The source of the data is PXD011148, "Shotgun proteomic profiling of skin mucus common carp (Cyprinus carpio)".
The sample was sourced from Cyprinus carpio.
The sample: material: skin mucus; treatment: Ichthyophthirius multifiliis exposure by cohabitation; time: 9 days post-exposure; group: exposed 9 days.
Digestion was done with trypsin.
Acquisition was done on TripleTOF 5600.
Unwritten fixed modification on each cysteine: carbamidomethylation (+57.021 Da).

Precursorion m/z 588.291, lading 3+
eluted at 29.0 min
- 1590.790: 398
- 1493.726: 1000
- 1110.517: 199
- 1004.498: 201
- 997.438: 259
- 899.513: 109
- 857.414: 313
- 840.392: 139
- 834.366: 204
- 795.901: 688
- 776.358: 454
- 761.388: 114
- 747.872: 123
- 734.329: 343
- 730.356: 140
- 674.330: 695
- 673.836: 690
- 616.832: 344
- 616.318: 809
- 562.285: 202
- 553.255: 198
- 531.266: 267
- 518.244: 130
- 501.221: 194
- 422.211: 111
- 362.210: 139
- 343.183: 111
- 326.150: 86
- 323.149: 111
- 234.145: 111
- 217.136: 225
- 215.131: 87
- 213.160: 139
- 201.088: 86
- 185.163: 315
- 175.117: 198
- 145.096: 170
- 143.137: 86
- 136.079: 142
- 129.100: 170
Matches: {"TAPFDARFPNQNQTR": 0.99}
Mods: none
Formula: C76H115N25O24
Share of listed intensity explained: 44%
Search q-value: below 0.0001
Annotated peaks: 175.117: y1, 857.414: y7, 1004.498: y8, 616.318: y10^2+, 673.836: y11^2+, 1493.726: y12, 1590.790: y13, 795.901: y13^2+, 840.392: y7-NH3, 145.096: a2